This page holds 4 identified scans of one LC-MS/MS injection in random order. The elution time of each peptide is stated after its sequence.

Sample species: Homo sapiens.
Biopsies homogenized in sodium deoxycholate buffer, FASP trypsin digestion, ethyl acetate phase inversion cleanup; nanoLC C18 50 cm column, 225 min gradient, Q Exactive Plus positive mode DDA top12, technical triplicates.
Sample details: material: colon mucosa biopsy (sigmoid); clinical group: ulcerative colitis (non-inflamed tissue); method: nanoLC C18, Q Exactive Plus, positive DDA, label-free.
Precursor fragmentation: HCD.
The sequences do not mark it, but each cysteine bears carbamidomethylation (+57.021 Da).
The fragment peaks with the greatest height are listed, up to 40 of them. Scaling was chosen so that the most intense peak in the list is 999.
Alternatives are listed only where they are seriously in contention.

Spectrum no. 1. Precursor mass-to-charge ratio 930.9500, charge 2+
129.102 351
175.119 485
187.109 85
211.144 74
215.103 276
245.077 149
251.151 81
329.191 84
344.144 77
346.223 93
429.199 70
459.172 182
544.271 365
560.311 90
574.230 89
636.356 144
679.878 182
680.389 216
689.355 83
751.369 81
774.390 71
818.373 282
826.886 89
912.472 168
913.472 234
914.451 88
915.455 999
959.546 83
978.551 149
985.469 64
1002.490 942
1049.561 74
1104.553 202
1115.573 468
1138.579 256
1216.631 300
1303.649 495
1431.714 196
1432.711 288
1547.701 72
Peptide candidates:
#1 VDVDESTLSPEEQKER, 0.99
Fragment annotation:
129.102 351 ?
175.119 485 y1
187.109 85 a2
211.144 74 ?
215.103 276 b2
245.077 149 int DE
251.151 81 ?
329.191 84 ?
344.144 77 int VDE
346.223 93 ?
429.199 70 b4
459.172 182 int DVDE
544.271 365 ?
560.311 90 y4
574.230 89 ?
636.356 144 ?
679.878 182 ?
680.389 216 ?
689.355 83 y5
751.369 81 ?
774.390 71 ?
818.373 282 ?
826.886 89 ?
912.472 168 ?
913.472 234 ?
914.451 88 ?
915.455 999 y7
959.546 83 ?
978.551 149 ?
985.469 64 y8-NH3
1002.490 942 y8
1049.561 74 ?
1104.553 202 ?
1115.573 468 y9
1138.579 256 ?
1216.631 300 y10
1303.649 495 y11
1431.714 196 ?
1432.711 288 y12
1547.701 72 y13
tR = 50.5 min

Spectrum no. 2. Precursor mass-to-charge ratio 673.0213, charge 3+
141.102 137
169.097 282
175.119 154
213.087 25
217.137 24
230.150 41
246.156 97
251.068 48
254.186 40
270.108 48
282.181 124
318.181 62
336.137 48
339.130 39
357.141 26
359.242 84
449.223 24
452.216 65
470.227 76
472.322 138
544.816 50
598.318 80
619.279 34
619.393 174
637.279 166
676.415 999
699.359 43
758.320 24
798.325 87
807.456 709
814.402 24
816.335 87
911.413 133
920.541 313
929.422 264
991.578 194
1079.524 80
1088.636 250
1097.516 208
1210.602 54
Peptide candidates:
#1 DDTKPDGSLPAIMGFILAR, 0.99
Fragment annotation:
141.102 137 int PA-CO
169.097 282 int PA
175.119 154 y1
213.087 25 int PD
217.137 24 ?
230.150 41 int TK
246.156 97 y2
251.068 48 ?
254.186 40 ?
270.108 48 int PDG
282.181 124 int LPA
318.181 62 int GFI
336.137 48 int MGF
339.130 39 ?
357.141 26 int PDGS
359.242 84 y3
449.223 24 int IMGF
452.216 65 ?
470.227 76 int PDGSL
472.322 138 y4
544.816 50 y10^2
598.318 80 ?
619.279 34 ?
619.393 174 y5
637.279 166 ?
676.415 999 y6
699.359 43 ?
758.320 24 ?
798.325 87 b8-H2O
807.456 709 y7
814.402 24 ?
816.335 87 b8
911.413 133 b9-H2O
920.541 313 y8
929.422 264 b9
991.578 194 y9
1079.524 80 ?
1088.636 250 y10
1097.516 208 b11
1210.602 54 b12
tR = 242.8 min

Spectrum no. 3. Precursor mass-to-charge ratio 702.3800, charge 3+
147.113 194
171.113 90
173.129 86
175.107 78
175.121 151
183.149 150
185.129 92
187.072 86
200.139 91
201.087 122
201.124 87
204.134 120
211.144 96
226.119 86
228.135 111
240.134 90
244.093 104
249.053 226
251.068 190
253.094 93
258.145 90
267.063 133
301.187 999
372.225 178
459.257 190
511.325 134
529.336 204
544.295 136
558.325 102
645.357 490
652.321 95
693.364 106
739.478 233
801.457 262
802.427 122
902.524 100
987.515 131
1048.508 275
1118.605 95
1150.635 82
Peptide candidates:
#1 KVTVTPIYTDGEGVSVSAPGK, 0.99
Fragment annotation:
147.113 194 y1
171.113 90 ?
173.129 86 int VT-CO
175.107 78 ?
175.121 151 ?
183.149 150 ?
185.129 92 ?
187.072 86 int GE
200.139 91 ?
201.087 122 ?
201.124 87 int VT
204.134 120 y2
211.144 96 b2-NH3
226.119 86 int APG
228.135 111 ?
240.134 90 int VSA-H2O
244.093 104 int GEG
249.053 226 ?
251.068 190 ?
253.094 93 ?
258.145 90 int VSA
267.063 133 ?
301.187 999 y3
372.225 178 y4
459.257 190 y5
511.325 134 b5-H2O
529.336 204 b5
544.295 136 ?
558.325 102 y6
645.357 490 y7
652.321 95 ?
693.364 106 ?
739.478 233 b7
801.457 262 ?
802.427 122 ?
902.524 100 ?
987.515 131 y11
1048.508 275 ?
1118.605 95 b10
1150.635 82 ?
tR = 92.2 min

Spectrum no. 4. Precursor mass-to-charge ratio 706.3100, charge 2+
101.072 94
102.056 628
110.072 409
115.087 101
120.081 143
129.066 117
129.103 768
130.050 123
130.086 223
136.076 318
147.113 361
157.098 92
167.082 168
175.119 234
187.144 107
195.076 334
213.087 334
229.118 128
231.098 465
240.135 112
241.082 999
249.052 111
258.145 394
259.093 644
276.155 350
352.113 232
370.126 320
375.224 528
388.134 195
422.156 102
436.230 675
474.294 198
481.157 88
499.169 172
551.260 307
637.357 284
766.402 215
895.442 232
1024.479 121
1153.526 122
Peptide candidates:
#1 EEEEEEYVVEK, 0.99
Fragment annotation:
101.072 94 ?
102.056 628 a1
110.072 409 ?
115.087 101 ?
120.081 143 ?
129.066 117 ?
129.103 768 y1-H2O
130.050 123 ?
130.086 223 y1-NH3
136.076 318 Imm-Y
147.113 361 y1
157.098 92 ?
167.082 168 ?
175.119 234 ?
187.144 107 ?
195.076 334 ?
213.087 334 ?
229.118 128 int VE
231.098 465 a2
240.135 112 ?
241.082 999 b2-H2O
249.052 111 ?
258.145 394 y2-H2O
259.093 644 b2
276.155 350 y2
352.113 232 ?
370.126 320 b3-H2O
375.224 528 y3
388.134 195 b3
422.156 102 int EEY
436.230 675 ?
474.294 198 y4
481.157 88 ?
499.169 172 b4-H2O
551.260 307 ?
637.357 284 y5
766.402 215 y6
895.442 232 y7
1024.479 121 y8
1153.526 122 y9
tR = 50.3 min